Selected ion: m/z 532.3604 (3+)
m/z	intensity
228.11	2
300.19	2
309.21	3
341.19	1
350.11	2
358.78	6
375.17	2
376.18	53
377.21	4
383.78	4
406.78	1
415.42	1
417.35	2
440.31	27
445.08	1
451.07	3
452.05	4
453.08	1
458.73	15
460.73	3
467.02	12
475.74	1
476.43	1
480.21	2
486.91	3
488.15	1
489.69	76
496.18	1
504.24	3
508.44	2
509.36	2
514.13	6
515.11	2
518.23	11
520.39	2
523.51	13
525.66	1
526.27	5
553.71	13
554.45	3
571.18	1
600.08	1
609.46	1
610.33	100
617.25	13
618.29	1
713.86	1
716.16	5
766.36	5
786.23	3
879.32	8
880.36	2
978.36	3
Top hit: (+229.16)-LPNVLIVQLK(+229.16)
Confidence in the match: 99%
Modifications: a TMT 6/10/11-plex tag on the N-terminus and a TMT 6/10/11-plex tag on K10
Molecular formula: C70[13C]8H137N15[15N]2O17
Monoisotopic mass: 1594.0587 Da
Explained intensity: 72%
Backbone bonds with an ion: 5 of 9
Protein: Ubiquitin carboxyl-terminal hydrolase 19 (Usp19, Q3UJD6)
Protein's organism: Mus musculus
Neutral mass: 1594.059 Da
Residues whose order the peaks leave open: L1-L5
Peak labels: b9++ (610.33); b7++ (489.69); y1+ (376.18); b6++ or b2+ (440.31); y3+ (617.25); b8++ (553.71); b6+ (879.32); y4++ (358.78); b5+ (766.36); y1+ isotope (377.21); b5++ (383.78); b7+ (978.36); y3++ (309.21); b6+ isotope (880.36); y3+ isotope (618.29)

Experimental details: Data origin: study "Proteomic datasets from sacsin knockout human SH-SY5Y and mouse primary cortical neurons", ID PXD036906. The sample under study is from Mus musculus. The peptides come from proteins digested with trypsin. Fragmentation by CID. Fragment masses are of low resolution, good to about 0.5 m/z.